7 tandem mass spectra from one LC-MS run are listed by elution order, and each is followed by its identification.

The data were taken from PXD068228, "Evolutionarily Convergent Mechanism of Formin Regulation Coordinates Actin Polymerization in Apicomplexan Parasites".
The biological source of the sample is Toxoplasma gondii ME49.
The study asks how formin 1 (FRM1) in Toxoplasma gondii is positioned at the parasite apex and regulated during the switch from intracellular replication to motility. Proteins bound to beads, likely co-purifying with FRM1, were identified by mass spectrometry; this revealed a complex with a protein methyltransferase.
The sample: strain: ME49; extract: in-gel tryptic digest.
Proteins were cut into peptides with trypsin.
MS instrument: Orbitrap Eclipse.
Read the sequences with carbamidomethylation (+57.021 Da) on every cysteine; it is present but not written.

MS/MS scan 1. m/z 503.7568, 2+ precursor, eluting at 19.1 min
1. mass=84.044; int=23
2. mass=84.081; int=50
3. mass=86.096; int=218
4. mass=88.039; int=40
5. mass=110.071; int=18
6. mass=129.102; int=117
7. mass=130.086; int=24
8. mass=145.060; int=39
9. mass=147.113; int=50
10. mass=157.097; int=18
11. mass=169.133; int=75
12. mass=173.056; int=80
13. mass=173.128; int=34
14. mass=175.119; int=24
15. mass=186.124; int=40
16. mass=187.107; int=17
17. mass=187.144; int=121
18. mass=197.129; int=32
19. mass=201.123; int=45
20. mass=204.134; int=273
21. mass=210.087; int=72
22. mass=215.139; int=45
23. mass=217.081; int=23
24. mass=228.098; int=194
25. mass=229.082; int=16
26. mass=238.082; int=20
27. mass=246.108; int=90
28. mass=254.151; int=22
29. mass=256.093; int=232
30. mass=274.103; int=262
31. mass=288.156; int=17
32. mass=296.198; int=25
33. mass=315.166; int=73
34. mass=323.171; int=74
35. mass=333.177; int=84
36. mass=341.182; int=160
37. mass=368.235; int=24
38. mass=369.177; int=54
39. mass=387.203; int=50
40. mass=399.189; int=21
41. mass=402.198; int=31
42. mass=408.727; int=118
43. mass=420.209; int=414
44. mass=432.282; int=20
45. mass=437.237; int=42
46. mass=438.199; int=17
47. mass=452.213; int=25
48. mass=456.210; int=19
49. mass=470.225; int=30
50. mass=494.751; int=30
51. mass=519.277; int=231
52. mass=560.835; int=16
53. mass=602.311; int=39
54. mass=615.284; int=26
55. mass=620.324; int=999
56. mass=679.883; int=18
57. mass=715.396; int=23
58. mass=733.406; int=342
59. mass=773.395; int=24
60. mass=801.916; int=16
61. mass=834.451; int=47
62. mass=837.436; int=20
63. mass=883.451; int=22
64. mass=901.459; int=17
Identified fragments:
84.044,Imm-E-H2O
84.081,Imm-K-NH3
86.096,Imm-L/I
88.039,a1
129.102,y1-H2O
130.086,y1-NH3
145.060,a2
147.113,y1
173.056,b2
173.128,internal-TV-CO
186.124,y2-H2O
187.107,y2-NH3
187.144,internal-TI-CO
197.129,internal-TI-H2O
201.123,internal-TV
204.134,y2
215.139,internal-TI
217.081,internal-SE
246.108,a3
256.093,b3-H2O
274.103,b3
288.156,internal-TVS
315.166,y3-H2O
333.177,y3
369.177,b4-H2O
402.198,y4-H2O
408.727,y8-H2O 2+
420.209,y4
437.237,y9-H2O 2+
470.225,b5-H2O
494.751,precursor-H2O 2+
519.277,y5
602.311,y6-H2O
620.324,y6
715.396,y7-H2O
733.406,y7
834.451,y8
Suggested sequence: DGTITVSEGK, 0.99
PTMs: none
Chemical formula: C41H71N11O18
Matched intensity: 81%
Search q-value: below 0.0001
Neutral mass: 1005.499 Da
Order not shown by the fragments: D1-G2

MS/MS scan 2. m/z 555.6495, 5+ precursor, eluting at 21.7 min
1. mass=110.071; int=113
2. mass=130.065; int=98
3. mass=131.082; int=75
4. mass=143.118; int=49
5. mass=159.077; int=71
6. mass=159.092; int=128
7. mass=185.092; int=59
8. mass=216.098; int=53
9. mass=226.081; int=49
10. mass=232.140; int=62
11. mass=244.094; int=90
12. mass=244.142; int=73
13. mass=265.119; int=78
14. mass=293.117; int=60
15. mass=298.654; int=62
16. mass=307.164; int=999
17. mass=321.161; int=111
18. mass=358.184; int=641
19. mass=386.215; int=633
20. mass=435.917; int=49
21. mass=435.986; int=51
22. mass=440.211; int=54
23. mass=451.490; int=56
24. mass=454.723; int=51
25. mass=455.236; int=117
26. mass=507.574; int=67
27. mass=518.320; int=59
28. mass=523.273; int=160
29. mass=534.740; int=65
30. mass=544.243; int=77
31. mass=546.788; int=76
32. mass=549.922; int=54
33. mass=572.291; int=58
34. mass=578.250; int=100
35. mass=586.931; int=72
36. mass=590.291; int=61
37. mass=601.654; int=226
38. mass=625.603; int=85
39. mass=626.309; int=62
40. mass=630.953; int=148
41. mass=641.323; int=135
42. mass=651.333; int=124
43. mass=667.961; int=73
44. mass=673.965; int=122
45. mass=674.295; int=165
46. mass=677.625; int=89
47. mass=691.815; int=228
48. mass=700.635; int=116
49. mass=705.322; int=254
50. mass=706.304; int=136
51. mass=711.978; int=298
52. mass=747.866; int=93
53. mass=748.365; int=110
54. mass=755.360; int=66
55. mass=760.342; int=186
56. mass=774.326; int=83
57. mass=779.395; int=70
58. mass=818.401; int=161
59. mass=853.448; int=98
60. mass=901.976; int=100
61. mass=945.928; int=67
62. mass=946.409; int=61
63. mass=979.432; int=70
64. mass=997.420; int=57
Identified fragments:
110.071,Imm-H
159.092,Imm-W
216.098,internal-NE-CO
226.081,internal-NE-H2O
232.140,y2
244.094,internal-NE
244.142,b2
321.161,b5 2+
358.184,b3
386.215,y4
454.723,y8 2+
455.236,b4
523.273,y5
534.740,y9 2+
549.922,y15 3+
578.250,y10 2+
630.953,y17 3+
641.323,b5
651.333,y6
673.965,y18 3+
674.295,y18 3+ isotope
691.815,y13 2+
711.978,y19 3+
755.360,b6
760.342,y14 2+
779.395,y7
945.928,y17 2+
Suggested sequence: SRNPWNEDQQHGGLSCEQQHPGGR, 0.99
PTMs: only the fixed ones
Chemical formula: C112H168N42O40S
Matched intensity: 50%
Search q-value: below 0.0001
Neutral mass: 2773.211 Da
Order not shown by the fragments: S1-R2, D8-Q9, G12-L14, P21-G22, G23-R24

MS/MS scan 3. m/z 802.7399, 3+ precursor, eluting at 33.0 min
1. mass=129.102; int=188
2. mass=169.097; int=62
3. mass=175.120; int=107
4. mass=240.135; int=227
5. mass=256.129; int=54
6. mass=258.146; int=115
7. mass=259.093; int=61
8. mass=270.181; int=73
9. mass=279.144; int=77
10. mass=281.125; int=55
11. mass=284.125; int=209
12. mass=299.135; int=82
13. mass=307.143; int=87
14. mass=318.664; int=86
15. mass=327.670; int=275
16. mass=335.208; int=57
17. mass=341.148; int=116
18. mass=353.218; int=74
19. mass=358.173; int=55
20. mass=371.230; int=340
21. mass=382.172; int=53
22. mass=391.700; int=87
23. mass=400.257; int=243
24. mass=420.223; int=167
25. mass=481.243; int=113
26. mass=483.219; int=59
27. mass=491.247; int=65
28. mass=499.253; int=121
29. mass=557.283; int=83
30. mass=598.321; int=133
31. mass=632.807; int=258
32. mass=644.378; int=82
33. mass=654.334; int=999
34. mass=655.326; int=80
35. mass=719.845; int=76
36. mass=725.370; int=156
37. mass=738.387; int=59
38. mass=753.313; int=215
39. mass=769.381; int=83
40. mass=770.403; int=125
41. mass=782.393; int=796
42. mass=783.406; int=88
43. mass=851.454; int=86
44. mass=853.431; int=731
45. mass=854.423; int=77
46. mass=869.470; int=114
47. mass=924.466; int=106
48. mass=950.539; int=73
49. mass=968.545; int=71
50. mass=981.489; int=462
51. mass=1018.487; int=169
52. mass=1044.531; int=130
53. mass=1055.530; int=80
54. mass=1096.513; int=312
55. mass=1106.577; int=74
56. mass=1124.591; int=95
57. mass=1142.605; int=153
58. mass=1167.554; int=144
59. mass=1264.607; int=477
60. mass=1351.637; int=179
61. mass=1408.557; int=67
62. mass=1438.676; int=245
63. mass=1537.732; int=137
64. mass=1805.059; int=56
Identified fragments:
169.097,internal-PA
175.120,y1
240.135,b2-H2O
256.129,internal-SPA
258.146,b2
279.144,y5 2+
281.125,internal-PNS-H2O
284.125,internal-PAD
299.135,internal-PNS
318.664,y6-H2O 2+
327.670,y6 2+
341.148,internal-PADG
353.218,b3-H2O
371.230,b3
391.700,y8 2+
420.223,y4
483.219,internal-PADGAA
491.247,y11 2+
499.253,internal-PNSTV
557.283,y5
598.321,internal-PNSTVV
632.807,y14 2+
654.334,y6
719.845,y16 2+
725.370,y7
769.381,y17 2+
770.403,b7
782.393,y8
853.431,y9
869.470,b8
924.466,y10
950.539,b9-H2O
968.545,b9
981.489,y11
1018.487,y22 2+
1096.513,y12
1124.591,b11-H2O
1142.605,b11
1167.554,y13
1264.607,y14
1351.637,y15
1438.676,y16
1537.732,y17
Suggested sequence: EKLPNSTVVSSPADGAAGAPHSGTR, 0.99
PTMs: none
Chemical formula: C100H164N32O37
Matched intensity: 81%
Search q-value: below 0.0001
Neutral mass: 2405.198 Da
Order not shown by the fragments: E1-K2, P4-T7, S22-T24

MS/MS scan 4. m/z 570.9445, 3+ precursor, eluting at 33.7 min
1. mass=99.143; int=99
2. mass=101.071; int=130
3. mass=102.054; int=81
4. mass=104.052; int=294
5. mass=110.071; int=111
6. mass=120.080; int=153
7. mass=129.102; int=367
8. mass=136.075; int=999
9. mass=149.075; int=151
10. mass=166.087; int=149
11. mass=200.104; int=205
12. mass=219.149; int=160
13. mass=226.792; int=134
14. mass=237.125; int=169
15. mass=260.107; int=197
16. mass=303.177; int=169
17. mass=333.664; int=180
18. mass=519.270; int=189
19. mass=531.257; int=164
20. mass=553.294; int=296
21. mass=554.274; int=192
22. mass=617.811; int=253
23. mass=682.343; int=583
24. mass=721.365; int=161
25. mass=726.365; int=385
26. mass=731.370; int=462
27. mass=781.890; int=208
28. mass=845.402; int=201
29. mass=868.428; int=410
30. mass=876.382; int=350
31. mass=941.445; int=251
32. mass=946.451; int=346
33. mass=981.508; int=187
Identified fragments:
101.071,Imm-Q
102.054,Imm-E
104.052,Imm-M
110.071,Imm-H
200.104,internal-QA
260.107,b2
303.177,y2
553.294,y10-H2O 2+
617.811,y11-NH3 2+
682.343,y12-NH3 2+
726.365,y13 2+
731.370,y6
781.890,y14-NH3 2+
868.428,y7
981.508,y8
Suggested sequence: MQAEQAALHAEVEQR, 0.90
PTMs: none
Chemical formula: C70H115N23O25S
Matched intensity: 47%
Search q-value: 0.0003
Neutral mass: 1709.812 Da
Order not shown by the fragments: M1-Q2, A3-A7, A10-E13, Q14-R15

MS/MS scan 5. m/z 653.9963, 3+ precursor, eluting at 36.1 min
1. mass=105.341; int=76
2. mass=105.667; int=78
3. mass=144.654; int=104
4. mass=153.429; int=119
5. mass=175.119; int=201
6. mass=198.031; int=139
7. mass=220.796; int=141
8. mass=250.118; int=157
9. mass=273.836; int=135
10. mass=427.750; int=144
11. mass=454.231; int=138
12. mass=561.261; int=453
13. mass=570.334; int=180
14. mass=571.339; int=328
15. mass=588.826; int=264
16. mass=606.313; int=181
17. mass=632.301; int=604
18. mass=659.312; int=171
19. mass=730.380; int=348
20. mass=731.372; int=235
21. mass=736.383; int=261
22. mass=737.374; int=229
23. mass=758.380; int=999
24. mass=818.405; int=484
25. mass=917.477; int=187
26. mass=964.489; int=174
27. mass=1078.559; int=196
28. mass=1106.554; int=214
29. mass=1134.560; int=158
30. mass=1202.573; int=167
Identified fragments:
175.119,y1
561.261,y5
606.313,b13-H2O 2+
632.301,y6
659.312,b7
730.380,a8
731.372,y7
758.380,b8
818.405,y8
917.477,y9
Suggested sequence: RGPSSSSVPTSVSVAGEEAR, 0.90
PTMs: none
Chemical formula: C79H134N26O32
Matched intensity: 53%
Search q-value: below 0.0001
Neutral mass: 1958.967 Da
Order not shown by the fragments: R1-S7, P9-S11, G16-A19

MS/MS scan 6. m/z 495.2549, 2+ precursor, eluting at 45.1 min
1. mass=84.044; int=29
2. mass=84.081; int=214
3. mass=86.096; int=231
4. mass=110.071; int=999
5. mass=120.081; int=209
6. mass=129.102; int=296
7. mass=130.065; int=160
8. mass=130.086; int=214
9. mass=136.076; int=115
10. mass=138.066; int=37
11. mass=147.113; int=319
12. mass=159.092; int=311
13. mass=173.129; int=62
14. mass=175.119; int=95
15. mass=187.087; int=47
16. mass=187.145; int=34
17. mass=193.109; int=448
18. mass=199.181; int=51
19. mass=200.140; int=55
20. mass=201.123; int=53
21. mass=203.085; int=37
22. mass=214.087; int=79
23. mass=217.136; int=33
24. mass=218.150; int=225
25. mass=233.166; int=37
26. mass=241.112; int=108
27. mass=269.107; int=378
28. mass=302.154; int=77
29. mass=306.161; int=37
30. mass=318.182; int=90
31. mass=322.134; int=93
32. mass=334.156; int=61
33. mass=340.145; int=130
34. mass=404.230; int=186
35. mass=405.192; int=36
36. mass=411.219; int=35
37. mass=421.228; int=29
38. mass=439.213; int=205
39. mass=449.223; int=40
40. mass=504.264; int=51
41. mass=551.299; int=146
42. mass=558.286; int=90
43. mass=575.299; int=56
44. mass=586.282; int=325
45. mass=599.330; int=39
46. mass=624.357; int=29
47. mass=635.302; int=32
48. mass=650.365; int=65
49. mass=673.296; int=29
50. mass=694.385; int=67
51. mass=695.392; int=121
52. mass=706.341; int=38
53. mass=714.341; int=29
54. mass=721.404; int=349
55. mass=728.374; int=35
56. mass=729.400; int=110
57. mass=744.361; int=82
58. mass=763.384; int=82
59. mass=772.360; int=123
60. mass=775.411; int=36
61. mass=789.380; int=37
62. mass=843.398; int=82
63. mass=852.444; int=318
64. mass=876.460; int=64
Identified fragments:
84.081,Imm-K-NH3
110.071,Imm-H
120.081,Imm-F
129.102,y1-H2O
130.086,y1-NH3
147.113,y1
159.092,Imm-W
200.140,y2-H2O
201.123,y2-NH3
203.085,internal-MA
218.150,y2
241.112,a2
269.107,b2
302.154,internal-MAV
306.161,internal-FW-CO
318.182,internal-AVF
322.134,b3-H2O
334.156,internal-FW
340.145,b3
404.230,y3
405.192,internal-FWA
411.219,a4
439.213,b4
449.223,internal-MAVF
504.264,internal-AVFW
551.299,y4
558.286,a5
586.282,b5
650.365,y5
721.404,y6
744.361,a6
772.360,b6
843.398,b7
852.444,y7
Suggested sequence: HMAVFWAK, 0.99
PTMs: none
Chemical formula: C48H68N12O9S
Matched intensity: 73%
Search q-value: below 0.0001
Neutral mass: 988.495 Da
Order not shown by the fragments: none

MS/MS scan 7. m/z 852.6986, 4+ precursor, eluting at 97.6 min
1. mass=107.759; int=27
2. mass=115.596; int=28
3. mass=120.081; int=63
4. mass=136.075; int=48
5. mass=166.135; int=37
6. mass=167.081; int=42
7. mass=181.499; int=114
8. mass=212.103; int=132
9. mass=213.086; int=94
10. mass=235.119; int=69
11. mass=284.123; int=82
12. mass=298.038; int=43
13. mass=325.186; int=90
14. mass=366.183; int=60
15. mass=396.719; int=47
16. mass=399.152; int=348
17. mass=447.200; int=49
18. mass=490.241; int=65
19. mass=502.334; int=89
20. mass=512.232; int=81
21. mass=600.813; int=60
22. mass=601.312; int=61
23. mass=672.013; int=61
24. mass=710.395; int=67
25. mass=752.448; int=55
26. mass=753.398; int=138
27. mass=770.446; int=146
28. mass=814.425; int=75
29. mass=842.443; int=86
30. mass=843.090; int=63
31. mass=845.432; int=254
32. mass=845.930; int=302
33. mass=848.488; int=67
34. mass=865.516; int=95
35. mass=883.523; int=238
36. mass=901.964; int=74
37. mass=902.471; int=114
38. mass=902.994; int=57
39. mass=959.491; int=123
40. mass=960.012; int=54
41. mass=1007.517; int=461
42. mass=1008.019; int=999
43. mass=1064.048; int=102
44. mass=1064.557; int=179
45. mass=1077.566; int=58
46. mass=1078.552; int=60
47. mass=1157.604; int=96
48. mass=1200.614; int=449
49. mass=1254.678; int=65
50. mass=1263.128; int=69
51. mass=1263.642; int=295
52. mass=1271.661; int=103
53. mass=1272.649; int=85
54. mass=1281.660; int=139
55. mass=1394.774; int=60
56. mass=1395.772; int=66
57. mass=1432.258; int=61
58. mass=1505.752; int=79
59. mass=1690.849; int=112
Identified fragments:
212.103,internal-PN
213.086,internal-PD
235.119,internal-PH
284.123,internal-PDA
325.186,internal-LPN
399.152,internal-PDAD
490.241,internal-PSPHA
502.334,y4
512.232,internal-PDADL
600.813,y10 2+
601.312,y10 2+ isotope
672.013,y18 3+
753.398,y13 2+
770.446,b7
845.432,y15 2+
845.930,y15 2+ isotope
865.516,b8-H2O
883.523,b8
901.964,y16 2+
902.471,y16 2+ isotope
1007.517,y18 2+
1008.019,y18 2+ isotope
1064.048,y19 2+
1064.557,y19 2+ isotope
1078.552,b30 3+
1200.614,y10
1263.128,y23 2+
1263.642,b12-H2O
1271.661,y11
1281.660,b12
1394.774,b13
1395.772,b13 isotope
1505.752,y13
Suggested sequence: EKIANTLIPDADLPNLPSPHAPEEDLDLTLR, 0.90
PTMs: none
Chemical formula: C150H243N39O51
Matched intensity: 77%
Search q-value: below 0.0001
Neutral mass: 3406.765 Da
Order not shown by the fragments: E1-L7, P9-D12, P14-N15, P17-S18, P19-H20, P22-D27, L28-L30